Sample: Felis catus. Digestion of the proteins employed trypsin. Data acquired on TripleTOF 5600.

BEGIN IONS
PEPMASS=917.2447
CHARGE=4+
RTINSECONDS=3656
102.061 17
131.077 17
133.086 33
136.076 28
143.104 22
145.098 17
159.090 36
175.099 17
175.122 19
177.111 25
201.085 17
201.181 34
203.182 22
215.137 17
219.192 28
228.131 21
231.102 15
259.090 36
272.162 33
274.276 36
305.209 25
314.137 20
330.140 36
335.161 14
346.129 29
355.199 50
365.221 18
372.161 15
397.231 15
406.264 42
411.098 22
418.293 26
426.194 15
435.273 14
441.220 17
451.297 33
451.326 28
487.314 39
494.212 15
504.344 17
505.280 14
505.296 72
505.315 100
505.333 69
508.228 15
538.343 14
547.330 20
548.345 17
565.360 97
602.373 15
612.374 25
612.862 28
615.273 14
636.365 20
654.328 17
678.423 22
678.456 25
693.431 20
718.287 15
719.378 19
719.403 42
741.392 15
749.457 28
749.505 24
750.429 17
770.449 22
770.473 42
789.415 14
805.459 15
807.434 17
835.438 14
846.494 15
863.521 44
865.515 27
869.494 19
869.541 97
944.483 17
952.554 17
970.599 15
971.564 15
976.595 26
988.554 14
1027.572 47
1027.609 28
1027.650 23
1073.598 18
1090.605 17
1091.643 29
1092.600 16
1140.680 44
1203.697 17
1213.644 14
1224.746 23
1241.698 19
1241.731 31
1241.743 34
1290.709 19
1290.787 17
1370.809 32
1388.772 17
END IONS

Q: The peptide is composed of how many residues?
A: Length: 30 residues.

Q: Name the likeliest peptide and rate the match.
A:
#1 [+304.2054]-TVPPAVTGITFLSGGQSEEEASINLNAINK[+304.2054], 99%

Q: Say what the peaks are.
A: 451.326 y(1), 565.360 y(2), 678.456 y(3), 863.521 y(5), 976.595 y(6), 1290.787 y(9), 406.264 b(1), 505.333 b(2), 602.373 b(3), 770.473 b(5), 869.541 b(6), 970.599 b(7), 1027.609 b(8), 1140.680 b(9), 1241.743 b(10), 548.345 y(2)-NH3, 846.494 y(5)-NH3, 487.314 b(2)-H2O, 1370.809 b(11)-H2O, 272.162 internal-AVT, 330.140 internal-SGGQ, 365.221 internal-VPPA

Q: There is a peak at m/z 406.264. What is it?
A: Peak m/z 406.264 -> b(1): the first residue (T), charge 1+.

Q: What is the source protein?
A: Fructose-bisphosphate aldolase (ALDOA, A0ABI7ZTN8), residues 339 to 368.

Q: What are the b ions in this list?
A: b1, b2, b3, b5, b6, b7, b8, b9 and b10.

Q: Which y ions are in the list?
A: y1, y2, y3, y5, y6 and y9.